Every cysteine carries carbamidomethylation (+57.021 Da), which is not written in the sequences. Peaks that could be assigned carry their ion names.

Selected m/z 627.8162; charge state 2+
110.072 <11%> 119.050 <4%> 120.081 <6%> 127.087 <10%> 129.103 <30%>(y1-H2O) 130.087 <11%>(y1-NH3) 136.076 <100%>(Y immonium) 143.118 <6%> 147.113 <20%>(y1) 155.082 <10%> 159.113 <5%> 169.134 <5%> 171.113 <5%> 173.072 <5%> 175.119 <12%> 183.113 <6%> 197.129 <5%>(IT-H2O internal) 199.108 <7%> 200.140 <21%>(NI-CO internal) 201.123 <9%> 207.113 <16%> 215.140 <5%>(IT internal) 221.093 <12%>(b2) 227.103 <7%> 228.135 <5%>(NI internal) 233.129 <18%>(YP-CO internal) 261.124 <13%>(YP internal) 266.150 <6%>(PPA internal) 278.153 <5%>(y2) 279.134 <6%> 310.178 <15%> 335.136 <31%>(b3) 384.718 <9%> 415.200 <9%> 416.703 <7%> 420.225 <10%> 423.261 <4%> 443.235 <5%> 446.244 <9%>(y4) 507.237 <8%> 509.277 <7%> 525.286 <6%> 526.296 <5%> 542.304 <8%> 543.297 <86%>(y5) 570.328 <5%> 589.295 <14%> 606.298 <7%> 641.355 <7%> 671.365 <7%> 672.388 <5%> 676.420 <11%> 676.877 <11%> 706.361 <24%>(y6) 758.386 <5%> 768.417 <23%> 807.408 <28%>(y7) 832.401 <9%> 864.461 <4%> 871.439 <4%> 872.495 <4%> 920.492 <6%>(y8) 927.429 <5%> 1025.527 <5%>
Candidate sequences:
#1 YGNITYPPAMK: secure, 99%
Mods: none
Molecular formula: C58H87N13O16S
Theoretical neutral mass: 1253.6114 Da
Error: +5.1 ppm
Share of listed intensity explained: 55%
Species: Homo sapiens
Neutral mass: 1253.618 Da
Residues the ladder does not order: Y1-G2, P8-A9

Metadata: Sample source (organism): Homo sapiens. Peptides were fragmented with HCD.